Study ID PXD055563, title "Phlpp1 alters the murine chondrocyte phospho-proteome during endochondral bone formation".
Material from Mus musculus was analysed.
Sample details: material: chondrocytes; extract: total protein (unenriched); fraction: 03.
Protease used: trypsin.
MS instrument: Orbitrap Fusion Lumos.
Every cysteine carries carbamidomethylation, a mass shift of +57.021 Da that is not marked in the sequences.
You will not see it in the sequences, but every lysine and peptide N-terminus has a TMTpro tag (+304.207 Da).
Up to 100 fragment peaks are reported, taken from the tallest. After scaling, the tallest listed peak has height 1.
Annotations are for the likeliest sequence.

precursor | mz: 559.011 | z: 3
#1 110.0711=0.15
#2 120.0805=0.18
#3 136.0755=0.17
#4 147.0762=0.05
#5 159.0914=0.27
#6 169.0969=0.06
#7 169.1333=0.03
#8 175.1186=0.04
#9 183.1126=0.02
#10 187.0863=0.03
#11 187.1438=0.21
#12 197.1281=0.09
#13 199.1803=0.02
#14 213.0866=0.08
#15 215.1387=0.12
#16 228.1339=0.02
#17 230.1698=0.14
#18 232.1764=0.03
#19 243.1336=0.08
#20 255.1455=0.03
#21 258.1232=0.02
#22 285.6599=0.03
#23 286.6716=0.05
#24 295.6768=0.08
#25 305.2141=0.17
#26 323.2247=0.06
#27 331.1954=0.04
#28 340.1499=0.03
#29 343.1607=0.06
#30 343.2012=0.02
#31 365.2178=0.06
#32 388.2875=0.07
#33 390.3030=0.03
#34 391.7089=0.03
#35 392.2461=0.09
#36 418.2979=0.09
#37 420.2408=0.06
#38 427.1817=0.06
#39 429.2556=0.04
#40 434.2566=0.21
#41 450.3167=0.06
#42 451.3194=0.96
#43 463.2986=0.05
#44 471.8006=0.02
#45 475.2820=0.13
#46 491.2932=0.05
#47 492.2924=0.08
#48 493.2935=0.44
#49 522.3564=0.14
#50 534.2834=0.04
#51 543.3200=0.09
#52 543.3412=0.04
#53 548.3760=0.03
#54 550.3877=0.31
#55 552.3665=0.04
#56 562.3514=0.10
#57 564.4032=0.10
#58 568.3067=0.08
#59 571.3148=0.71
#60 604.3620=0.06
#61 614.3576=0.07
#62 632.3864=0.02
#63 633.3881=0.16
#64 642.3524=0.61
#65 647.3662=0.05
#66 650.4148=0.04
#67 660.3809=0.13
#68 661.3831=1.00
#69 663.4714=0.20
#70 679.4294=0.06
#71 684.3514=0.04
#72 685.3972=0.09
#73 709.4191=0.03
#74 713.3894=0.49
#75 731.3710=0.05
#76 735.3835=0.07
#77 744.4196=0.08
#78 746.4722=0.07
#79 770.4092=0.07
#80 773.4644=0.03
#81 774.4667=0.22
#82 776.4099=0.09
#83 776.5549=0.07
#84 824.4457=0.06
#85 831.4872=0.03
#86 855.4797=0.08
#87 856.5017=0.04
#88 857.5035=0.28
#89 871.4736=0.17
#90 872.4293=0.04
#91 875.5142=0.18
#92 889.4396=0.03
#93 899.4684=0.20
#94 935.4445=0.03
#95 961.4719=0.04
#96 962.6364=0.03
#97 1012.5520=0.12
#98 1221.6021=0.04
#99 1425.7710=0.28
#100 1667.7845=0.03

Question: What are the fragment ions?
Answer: 451.3194 is y1 +K | 550.3877 is y2 +V | 663.4714 is y3 +L | 776.5549 is y4 +L | 962.6364 is y5 +W | 434.2566 is b1 +E | 571.3148 is b2 +H | 642.3524 is b3 +A | 713.3894 is b4 +A | 899.4684 is b5 +W | 1012.5520 is b6 +L | 543.3200 is a2 | 614.3576 is a3 | 685.3972 is a4 | 871.4736 is a5 | 110.0711 is imm H | 159.0914 is imm W | 305.2141 is whole tag

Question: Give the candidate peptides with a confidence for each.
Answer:
1) EHAAWLLVK, 0.99

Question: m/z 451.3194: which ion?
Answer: Ion y1 is the peak at m/z 451.3194: the last residue (K), charge 1+.

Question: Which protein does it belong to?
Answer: tRNA pseudouridine synthase Pus10 (Pus10, Q9D3U0), residues 154 to 162.

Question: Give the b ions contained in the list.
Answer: b1, b2, b3, b4, b5 and b6.